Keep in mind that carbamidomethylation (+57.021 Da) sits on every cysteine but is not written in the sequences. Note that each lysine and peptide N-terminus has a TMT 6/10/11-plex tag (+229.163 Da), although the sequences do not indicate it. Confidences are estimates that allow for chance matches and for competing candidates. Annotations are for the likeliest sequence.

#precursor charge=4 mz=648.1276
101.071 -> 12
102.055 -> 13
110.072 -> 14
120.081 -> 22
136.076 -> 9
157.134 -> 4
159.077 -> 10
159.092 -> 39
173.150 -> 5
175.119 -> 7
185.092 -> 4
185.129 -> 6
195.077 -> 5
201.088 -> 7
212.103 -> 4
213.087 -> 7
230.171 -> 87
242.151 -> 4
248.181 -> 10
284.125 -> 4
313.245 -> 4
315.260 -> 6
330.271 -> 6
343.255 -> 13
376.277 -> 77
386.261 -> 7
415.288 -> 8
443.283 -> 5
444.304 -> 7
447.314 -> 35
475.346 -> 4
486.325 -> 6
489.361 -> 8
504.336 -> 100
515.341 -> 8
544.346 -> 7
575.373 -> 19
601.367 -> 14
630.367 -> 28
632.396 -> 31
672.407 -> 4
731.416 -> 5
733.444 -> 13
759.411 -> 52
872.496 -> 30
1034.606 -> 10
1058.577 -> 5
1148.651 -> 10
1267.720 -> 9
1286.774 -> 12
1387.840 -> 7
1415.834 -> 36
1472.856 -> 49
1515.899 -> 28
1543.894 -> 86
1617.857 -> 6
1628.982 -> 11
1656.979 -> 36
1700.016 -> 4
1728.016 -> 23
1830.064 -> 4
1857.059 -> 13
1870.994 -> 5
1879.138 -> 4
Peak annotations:
- 504.336: y(3)
- 230.171: intact tag
- 1543.894: b(10)
- 376.277: y(1)
- 759.411: b(5)
- 1472.856: b(9)
- 159.092: Imm-W
- 1415.834: b(8)
- 1656.979: b(11)
- 447.314: y(2)
- 632.396: y(5)
- 872.496: b(6)
- 630.367: b(4)
- 1515.899: a(10)
- 1728.016: b(12)
- 575.373: y(4)
- 601.367: internal WKG
- 733.444: y(6)
- 343.255: b(1)
- 102.055: Imm-E
- 1857.059: b(13)
- 1628.982: a(11)
- 159.077: internal TG
- 415.288: internal KG
- 515.341: b(3)
- 1387.840: a(8)
- 444.304: b(2)
- 201.088: internal AE
- 544.346: internal WK
- 486.325: y(3)-18
- 185.129: internal AL
- 315.260: a(1)
- 1058.577: b(7)
- 731.416: a(5)
- 157.134: internal AL-28
- 242.151: internal GAL
- 672.407: internal WKGA
- 1700.016: a(12)
Peptide: LTADELWKGALAETGAGAK
Match confidence: 99%
Could also be: n/a
Theoretical neutral mass: 2588.4782 Da
Mass error: +1.2 ppm
Intensity explained: 83%
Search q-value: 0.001
Taxon: Homo sapiens

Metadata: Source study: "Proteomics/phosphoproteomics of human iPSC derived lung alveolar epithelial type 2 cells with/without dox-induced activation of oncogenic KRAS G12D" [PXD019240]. Biological source: Homo sapiens. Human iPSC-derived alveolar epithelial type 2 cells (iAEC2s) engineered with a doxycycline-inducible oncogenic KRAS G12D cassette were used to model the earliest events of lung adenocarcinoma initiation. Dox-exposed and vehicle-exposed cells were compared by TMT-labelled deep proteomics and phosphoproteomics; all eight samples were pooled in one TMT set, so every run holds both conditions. Experimental condition: strain: iPSC line with NKX2-1 GFP and SFTPC tdTomato reporters; material: iPSC-derived alveolar epithelial type 2 cells; genotype: doxycycline-inducible KRAS G12D in AAVS1; extract: whole proteome; tmt mix: doxycycline vs vehicle. Digest: trypsin. The peptides were measured on Q Exactive HF-X. Processing: isotope clusters collapsed and converted to charge 1; other peaks left as measured.